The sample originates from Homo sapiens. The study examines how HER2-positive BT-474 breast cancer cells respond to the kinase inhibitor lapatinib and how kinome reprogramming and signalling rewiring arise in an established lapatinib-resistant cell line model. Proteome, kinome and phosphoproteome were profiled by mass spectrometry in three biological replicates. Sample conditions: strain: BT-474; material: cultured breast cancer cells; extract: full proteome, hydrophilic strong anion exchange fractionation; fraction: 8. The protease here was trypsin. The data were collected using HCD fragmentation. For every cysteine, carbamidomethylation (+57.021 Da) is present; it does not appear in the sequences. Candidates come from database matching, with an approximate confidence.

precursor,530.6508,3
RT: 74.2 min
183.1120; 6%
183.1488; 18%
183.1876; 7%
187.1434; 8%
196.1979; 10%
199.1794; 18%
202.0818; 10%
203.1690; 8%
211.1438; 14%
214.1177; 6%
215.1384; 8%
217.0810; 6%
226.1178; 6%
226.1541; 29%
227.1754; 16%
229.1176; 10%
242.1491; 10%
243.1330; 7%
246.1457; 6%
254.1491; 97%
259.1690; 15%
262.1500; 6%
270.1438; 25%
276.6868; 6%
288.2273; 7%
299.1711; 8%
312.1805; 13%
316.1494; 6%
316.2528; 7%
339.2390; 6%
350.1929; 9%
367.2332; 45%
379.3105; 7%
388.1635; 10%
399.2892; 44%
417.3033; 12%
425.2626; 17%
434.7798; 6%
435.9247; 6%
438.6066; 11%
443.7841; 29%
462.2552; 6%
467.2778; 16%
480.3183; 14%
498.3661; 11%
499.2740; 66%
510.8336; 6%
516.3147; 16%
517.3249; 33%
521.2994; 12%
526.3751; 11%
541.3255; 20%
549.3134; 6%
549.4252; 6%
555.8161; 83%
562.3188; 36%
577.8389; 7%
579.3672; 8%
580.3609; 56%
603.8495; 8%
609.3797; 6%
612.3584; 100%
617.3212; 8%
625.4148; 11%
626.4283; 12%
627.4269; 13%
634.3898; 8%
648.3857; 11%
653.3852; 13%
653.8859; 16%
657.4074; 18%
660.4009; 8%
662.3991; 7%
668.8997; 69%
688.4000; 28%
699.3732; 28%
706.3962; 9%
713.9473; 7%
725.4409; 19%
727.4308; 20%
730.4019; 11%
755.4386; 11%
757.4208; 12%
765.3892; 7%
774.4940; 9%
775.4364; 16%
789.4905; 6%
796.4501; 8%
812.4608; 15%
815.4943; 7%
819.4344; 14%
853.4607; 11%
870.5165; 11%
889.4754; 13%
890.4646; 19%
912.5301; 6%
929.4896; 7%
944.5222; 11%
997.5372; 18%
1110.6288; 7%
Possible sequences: {"[+43.0058]-PLLLLGQLHHLHR": 0.99}
Monoisotopic mass: 1588.9314 Da
Protein: Probable aminopeptidase NPEPL1 (NPEPL1, Q8NDH3)
Residues: 21-33
Residues whose order the peaks leave open: G6-Q7, H12-R13
Annotation: 312.1805: y(2) | 425.2626: y(3) | 562.3188: y(4) | 699.3732: y(5) | 350.1929: y(5)++ | 812.4608: y(6) | 997.5372: y(8) | 499.2740: y(8)++ | 1110.6288: y(9) | 555.8161: y(9)++ | 612.3584: y(10)++ | 668.8997: y(11)++ | 725.4409: y(12)++ | 254.1491: b(2) | 367.2332: b(3) | 480.3183: b(4) | 462.2552: y(7)-NH3++ | 603.8495: y(10)-NH3++ | 226.1541: a(2) | 339.2390: a(3) | 199.1794: int. LL-CO | 227.1754: int. LL | 242.1491: int. QL | 299.1711: int. LGQ